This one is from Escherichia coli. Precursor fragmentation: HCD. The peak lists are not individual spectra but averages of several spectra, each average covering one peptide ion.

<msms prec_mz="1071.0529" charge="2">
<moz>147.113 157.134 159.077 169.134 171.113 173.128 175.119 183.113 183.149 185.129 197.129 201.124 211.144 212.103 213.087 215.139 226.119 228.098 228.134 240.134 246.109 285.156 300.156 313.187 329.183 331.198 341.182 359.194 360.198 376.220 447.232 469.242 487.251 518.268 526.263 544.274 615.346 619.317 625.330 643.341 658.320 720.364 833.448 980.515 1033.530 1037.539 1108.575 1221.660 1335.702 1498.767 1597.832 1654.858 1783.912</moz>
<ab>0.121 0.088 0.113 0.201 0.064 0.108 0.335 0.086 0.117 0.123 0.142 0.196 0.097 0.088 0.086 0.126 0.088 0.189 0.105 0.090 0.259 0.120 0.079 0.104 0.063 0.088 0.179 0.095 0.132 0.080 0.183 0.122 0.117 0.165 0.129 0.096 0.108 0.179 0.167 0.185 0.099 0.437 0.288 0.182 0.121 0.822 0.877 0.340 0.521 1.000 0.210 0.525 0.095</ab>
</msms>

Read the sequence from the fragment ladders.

Given a precursor m/z of 1071.0529 and a charge of 2+, the neutral mass equals 2140.091 Da.

y ladder, read from the C-terminal end, beginning with water plus a proton (19.018):
y1 175.119: +156.101 = R
y3 360.198: +185.079 = a gap, perhaps A + N, or G + Q
y4 447.232: +87.034 = S
y5 518.268: +71.036 = A
y6 619.317: +101.049 = T
y7 720.364: +101.047 = T
y8 833.448: +113.084 = L/I
y9 980.515: +147.067 = F
y10 1037.539: +57.024 = G
y11 1108.575: +71.036 = A
y12 1221.660: +113.085 = L/I
y13 1335.702: +114.042 = N
y14 1498.767: +163.065 = Y
y15 1597.832: +99.065 = V
y16 1654.858: +57.026 = G
The last y ion falls 486.24 short of MH+, which corresponds to a gap, not read here

b ions: N-terminus first, starting mass one proton (1.007):
b2 159.077: +158.070 = a gap, perhaps A + S, or G + T
b3 246.109: +87.032 = S
b4 359.194: +113.085 = L/I
b5 487.251: +128.057 = Q
b6 544.274: +57.023 = G
b7 643.341: +99.067 = V
b 1033.530: +390.189 = a gap, not read here

Combined: <158.070>SLQGVYNLAGFLTTAS<185.079>R. These steps give only the mass of each gap. Read L as L or I.

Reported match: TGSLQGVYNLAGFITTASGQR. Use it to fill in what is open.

158.070 Da is TG, whose residues add up to 158.069.
185.079 Da is GQ, whose residues add up to 185.080.
Calculated mass 2140.091 Da; observed 2140.091 Da.

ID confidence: 99%
Explained peaks: y(1) 175.119; y(3) 360.198; y(4) 447.232; y(5) 518.268; y(6) 619.317; y(7) 720.364; y(8) 833.448; y(9) 980.515; y(10) 1037.539; y(11) 1108.575; y(12) 1221.660; y(13) 1335.702; y(14) 1498.767; y(15) 1597.832; y(16) 1654.858; b(2) 159.077; b(3) 246.109; b(4) 359.194; b(5) 487.251; b(6) 544.274; b(7) 643.341; b(10) 1033.530; b(3)-H2O 228.098; b(4)-H2O 341.182; b(5)-H2O 469.242; b(6)-H2O 526.263; b(7)-H2O 625.330; a(4) 331.198; a(7) 615.346; internal LA-CO 157.134; internal SL-CO 173.128; internal SL-H2O 183.113; internal LA 185.129; internal IT-H2O 197.129; internal SL 201.124; internal IT 215.139; internal NL 228.134; internal QGV 285.156; internal SLQ 329.183